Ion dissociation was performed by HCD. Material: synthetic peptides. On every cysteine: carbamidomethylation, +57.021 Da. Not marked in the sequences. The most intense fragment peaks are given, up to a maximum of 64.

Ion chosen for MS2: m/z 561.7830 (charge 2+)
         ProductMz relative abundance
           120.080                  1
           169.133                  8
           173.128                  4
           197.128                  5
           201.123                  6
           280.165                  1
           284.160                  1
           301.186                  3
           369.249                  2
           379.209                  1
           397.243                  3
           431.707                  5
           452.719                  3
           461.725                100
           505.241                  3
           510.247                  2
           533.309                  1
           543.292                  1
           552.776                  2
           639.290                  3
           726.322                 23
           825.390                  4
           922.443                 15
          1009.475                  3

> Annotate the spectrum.
461.725: y8++; 726.322: y6; 922.443: y8; 169.133: internal PV-CO; 201.123: b2; 197.128: internal PV; 173.128: a2; 825.390: y7; 639.290: y5; 452.719: y8-H2O++; 505.241: y9++; 397.243: b4; 1009.475: y9; 552.776: precursor-H2O++; 510.247: y4; 369.249: a4; 379.209: y3; 284.160: internal SPV; 120.080: imm(F); 280.165: b3-H2O

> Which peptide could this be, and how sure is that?
* LSPVSEMFGR	99%

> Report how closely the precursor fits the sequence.
From the calculated m/z, 561.7842, an error of -2.2 ppm follows.

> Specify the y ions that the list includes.
y3, y4, y5, y6, y7, y8 and y9.

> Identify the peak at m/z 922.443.
Peak at m/z 922.443, assigned y8: the last 8 residues (PVSEMFGR), charge 1+.